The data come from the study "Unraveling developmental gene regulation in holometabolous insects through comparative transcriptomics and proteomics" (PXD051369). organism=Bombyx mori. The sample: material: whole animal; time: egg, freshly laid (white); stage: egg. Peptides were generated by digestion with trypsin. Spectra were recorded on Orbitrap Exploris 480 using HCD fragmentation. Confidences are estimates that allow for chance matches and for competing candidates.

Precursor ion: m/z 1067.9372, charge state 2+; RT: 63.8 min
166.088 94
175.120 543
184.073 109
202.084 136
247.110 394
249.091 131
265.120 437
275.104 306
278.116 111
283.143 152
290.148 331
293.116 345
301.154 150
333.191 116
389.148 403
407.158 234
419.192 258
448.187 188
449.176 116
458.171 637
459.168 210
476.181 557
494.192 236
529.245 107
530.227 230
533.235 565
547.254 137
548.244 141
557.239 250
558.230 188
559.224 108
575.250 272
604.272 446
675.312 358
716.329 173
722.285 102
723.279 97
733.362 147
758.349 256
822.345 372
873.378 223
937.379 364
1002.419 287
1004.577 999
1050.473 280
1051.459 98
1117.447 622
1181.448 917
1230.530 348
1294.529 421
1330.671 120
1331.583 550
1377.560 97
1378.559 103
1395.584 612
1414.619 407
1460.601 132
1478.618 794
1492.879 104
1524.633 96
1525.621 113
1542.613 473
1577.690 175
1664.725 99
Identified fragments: [(175.120, "y1"), (290.148, "y2"), (419.192, "y3"), (533.235, "y4"), (604.272, "y5"), (675.312, "y6"), (822.345, "y7"), (937.379, "y8"), (1181.448, "y10"), (1294.529, "y11"), (1395.584, "y12"), (1542.613, "y13"), (293.116, "b2"), (407.158, "b3"), (494.192, "b4"), (758.349, "y7-CH4SO"), (873.378, "y8-CH4SO"), (1002.419, "y9-CH4SO"), (1117.447, "y10-CH4SO"), (1230.530, "y11-CH4SO"), (1331.583, "y12-CH4SO"), (1377.560, "y12-H2O"), (1378.559, "y12-NH3"), (1478.618, "y13-CH4SO"), (1577.690, "y14-CH4SO"), (1664.725, "y15-CH4SO"), (275.104, "b2-H2O"), (389.148, "b3-H2O"), (476.181, "b4-H2O"), (575.250, "b5-H2O"), (722.285, "b6-H2O"), (723.279, "b6-NH3"), (1051.459, "b9-H2O"), (265.120, "a2"), (184.073, "internal-NS-H2O"), (202.084, "internal-NS"), (249.091, "internal-M[Oxidation]T"), (278.116, "internal-YN"), (283.143, "internal-NSV-H2O"), (301.154, "internal-NSV"), (448.187, "internal-NSVM[Oxidation]")]
First choice: EYNSVM[Oxidation]TLDEDM[Oxidation]AANEDR
Assignment confidence: 99%
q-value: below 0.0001
Measured neutral mass: 2133.860 Da
Stretches of unproven order: E1-Y2, D9-E10